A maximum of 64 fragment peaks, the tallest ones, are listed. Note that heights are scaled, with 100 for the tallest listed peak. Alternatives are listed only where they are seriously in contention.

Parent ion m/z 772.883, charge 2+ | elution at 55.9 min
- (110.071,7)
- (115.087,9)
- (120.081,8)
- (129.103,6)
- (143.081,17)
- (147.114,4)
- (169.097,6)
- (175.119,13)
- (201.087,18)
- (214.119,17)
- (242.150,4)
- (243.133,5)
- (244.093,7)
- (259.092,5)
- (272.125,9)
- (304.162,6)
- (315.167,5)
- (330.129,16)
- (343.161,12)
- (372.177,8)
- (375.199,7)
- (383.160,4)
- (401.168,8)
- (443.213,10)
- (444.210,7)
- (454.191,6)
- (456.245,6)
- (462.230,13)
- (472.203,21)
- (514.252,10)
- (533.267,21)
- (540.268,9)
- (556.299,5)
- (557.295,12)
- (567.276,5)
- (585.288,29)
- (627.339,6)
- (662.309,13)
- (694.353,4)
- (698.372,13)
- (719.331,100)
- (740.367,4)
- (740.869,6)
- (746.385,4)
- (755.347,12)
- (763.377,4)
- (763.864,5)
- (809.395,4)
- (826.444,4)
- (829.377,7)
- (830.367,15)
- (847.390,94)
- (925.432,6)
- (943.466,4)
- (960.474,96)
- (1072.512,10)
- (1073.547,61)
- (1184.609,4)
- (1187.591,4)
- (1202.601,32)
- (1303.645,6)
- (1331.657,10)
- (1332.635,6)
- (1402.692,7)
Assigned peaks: y1 +R 175.12, y2 +E 304.16, y3 +A 375.20, y4 +S 462.23, y5 +A 533.27, y6 +E 662.31, y7 +G 719.33, y8 +Q 847.39, y9 +L 960.47, y11 +EL 1202.60, y13 +AE 1402.69, b2 +AA 143.08, b3 +A 214.12, b4 +E 343.16, b5 +E 472.20, b6 +L 585.29, b7 +L 698.37, y8-H2O 829.38, y8-NH3 830.37, b5-H2O 454.19, b6-H2O 567.28, a2 115.09, a4 315.17, a5 444.21, a6 557.30, internal AE 201.09, internal LQ 242.15, internal EL 243.13, internal EE 259.09, internal AAE 272.13, internal AEE 330.13, internal EEL 372.18, internal AAEE 401.17, internal AEEL 443.21
Assignment: AAAEELLQGEASAER
How sure: 99%
Mods: none
Formula: C63H105N19O26
Monoisotopic mass: 1543.7478 Da
Share of listed intensity explained: 74%
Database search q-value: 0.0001
Protein's organism: Rattus norvegicus
Precursor neutral mass: 1543.751 Da
Residues the ladder does not order: none

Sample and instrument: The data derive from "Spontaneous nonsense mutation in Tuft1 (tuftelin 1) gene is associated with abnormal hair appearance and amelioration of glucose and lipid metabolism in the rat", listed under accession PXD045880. This one is from Rattus norvegicus. The study asks how a spontaneous nonsense mutation in the Tuft1 gene, found in the BXH6 recombinant inbred rat strain, affects glucose and lipid metabolism. Liver proteomes of four wild-type and four Tuft1 mutant BXH6 rats were compared by label-free DDA proteomics. Digestion enzyme: trypsin. Instrument = Orbitrap Exploris 480; fragmentation = HCD.